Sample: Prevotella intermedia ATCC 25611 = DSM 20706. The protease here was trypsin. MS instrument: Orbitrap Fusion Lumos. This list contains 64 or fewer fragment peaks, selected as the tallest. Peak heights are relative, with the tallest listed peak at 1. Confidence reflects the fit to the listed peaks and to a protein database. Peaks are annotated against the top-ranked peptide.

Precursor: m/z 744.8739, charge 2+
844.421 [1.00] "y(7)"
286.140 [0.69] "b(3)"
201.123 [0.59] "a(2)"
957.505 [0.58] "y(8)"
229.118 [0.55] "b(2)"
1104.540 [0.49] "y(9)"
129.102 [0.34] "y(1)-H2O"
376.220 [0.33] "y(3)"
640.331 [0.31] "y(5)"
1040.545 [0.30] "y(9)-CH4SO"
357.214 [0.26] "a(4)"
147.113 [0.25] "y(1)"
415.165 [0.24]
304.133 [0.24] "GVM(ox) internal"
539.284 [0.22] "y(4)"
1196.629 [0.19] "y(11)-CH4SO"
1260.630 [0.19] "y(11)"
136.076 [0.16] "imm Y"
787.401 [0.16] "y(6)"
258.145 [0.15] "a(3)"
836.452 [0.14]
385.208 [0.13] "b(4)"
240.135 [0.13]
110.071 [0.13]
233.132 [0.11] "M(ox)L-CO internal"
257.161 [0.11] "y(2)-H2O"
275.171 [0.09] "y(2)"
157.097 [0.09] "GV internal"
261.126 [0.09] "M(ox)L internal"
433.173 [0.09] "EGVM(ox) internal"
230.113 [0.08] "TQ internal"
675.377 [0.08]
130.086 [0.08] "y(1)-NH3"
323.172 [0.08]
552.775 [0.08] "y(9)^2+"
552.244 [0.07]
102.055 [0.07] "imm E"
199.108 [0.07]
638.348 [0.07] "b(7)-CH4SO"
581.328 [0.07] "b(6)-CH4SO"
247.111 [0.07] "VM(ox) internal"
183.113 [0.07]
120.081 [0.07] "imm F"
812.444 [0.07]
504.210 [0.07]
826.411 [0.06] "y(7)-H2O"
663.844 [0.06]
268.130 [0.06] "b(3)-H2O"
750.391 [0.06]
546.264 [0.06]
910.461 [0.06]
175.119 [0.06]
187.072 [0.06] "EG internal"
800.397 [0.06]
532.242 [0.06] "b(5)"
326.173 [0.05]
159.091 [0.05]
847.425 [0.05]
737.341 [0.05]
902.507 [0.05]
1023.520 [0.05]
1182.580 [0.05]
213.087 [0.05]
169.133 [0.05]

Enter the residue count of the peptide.
The peptide is 13 residues long.

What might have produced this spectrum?
VEGVM(ox)LGFTYTQK (very high)

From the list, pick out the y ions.
y1, y2, y3, y4, y5, y6, y7, y8, y9 and y11.

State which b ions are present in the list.
b2, b3, b4 and b5.

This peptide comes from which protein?
CARDB domain-containing protein (PIOMA14_I_1237, A0A0S3UJS1), residues 163 to 175; it is shared, with other genes numbering 12.